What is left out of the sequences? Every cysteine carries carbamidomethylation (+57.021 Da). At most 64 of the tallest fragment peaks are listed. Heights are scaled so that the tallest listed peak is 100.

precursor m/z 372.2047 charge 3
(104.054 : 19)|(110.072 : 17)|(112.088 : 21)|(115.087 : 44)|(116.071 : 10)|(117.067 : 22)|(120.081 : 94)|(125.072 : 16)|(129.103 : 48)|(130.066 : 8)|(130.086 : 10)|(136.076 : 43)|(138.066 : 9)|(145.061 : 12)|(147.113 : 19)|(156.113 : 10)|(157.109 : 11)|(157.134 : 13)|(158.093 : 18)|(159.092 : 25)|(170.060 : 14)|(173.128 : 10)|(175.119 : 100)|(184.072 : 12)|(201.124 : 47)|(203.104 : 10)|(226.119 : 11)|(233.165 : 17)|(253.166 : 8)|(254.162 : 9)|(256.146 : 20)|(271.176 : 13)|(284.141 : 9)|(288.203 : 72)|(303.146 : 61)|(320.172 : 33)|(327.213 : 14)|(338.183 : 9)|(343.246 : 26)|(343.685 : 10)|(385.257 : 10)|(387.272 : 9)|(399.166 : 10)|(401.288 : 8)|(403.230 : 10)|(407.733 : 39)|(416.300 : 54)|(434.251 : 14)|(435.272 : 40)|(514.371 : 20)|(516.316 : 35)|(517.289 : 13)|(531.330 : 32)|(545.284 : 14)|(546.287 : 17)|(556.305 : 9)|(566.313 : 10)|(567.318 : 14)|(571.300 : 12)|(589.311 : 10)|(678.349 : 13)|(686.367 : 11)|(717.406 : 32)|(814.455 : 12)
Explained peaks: 147.11 y1+, 416.30 y3+, 531.33 y4+, 717.41 y5+, 814.46 y6+, 407.73 y6++, 145.06 b2+, 129.10 y1-H2O+, 130.09 y1-NH3+, 184.07 b3-H2O+, 117.07 a2+, 112.09 imm R-NH3, 159.09 imm W
Peptide: GSGVPWDIRK, 99%
Modified residues: none; Monoisotopic mass: 1113.5931 Da; Share of listed intensity explained: 24%; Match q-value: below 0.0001; Protein match: NADH-ubiquinone oxidoreductase 49 kDa subunit, mitochondrial (nuo-49, P22142); Observed mass: 1113.592 Da

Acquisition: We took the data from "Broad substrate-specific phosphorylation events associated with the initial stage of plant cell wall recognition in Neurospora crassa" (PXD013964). Biological source: Neurospora crassa. Sample conditions: strain: FGSC 2489; genotype: wild type; medium: Vogel's salts, pre-grown on 2% sucrose; treatment: D-xylose; dose: 2 mM; time: 2 minute. The peptides result from digestion with trypsin. Instrument: Q Exactive.